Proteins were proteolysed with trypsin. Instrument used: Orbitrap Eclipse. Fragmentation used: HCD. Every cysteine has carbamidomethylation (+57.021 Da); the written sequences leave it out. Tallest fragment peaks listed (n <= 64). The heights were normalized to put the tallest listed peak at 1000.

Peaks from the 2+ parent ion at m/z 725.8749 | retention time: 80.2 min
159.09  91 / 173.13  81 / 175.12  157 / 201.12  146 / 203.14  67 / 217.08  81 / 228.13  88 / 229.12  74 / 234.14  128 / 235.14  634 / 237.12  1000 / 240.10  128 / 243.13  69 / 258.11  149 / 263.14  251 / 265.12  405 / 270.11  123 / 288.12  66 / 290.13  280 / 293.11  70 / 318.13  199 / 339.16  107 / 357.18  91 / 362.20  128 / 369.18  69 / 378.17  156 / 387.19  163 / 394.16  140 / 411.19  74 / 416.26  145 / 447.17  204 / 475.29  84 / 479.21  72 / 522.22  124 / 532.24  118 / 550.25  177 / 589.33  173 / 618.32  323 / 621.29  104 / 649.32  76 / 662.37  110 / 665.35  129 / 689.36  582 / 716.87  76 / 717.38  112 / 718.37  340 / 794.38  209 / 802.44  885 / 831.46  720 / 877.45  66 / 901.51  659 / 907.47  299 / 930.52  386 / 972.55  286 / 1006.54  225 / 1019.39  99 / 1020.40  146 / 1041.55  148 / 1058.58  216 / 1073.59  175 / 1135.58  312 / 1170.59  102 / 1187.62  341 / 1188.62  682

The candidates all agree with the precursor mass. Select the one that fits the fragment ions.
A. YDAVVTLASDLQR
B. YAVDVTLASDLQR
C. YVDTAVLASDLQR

It is C, YVDTAVLASDLQR. Count of matched b and y ions: 6 for A, 6 for B and 14 for C.

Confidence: 99%
Labelled peaks: y1 175.12; internal DL-CO 201.12; internal DT 217.08; internal DL 229.12; a2 235.14; b2 263.14; internal DTA-H2O 270.11; internal DTA 288.12; internal DLQ 357.18; b3 378.17; internal VDTA 387.19; y3 416.26; b4 479.21; b5-H2O 532.24; b5 550.25; y5 618.32; b6 649.32; y6 689.36; precursor-H2O(2+) 716.87; precursor-H2O(2+) isotope 717.38; y7 802.44; y8 901.51; y9 972.55; y10 1073.59; y11 1188.62